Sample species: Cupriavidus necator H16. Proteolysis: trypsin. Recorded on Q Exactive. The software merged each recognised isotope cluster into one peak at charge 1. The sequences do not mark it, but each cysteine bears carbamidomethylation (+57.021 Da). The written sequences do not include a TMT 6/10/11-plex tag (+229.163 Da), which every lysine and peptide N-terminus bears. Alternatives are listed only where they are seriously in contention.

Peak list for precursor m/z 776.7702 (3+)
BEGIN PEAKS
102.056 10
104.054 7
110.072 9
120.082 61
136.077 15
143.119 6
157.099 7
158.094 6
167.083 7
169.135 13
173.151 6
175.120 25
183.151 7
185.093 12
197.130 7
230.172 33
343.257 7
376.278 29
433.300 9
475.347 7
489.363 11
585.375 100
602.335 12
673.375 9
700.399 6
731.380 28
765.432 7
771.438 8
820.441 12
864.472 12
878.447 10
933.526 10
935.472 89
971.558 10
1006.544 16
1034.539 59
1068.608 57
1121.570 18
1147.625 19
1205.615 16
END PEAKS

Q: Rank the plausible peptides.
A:
  IGSDEFGVLLPSIADPTLVR, probability 99%

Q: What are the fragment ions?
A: 102.056 imm. E, 120.082 imm. F, 157.099 internal GV, 158.094 y1-NH3, 167.083 internal PS-H2O, 175.120 y1, 185.093 internal PS, 230.172 tag ion, 343.257 b1, 585.375 y5, 602.335 b4, 700.399 y6, 731.380 b5, 771.438 y7, 878.447 b6, 935.472 b7, 971.558 y9, 1006.544 a8, 1034.539 b8, 1068.608 y10, 1147.625 b9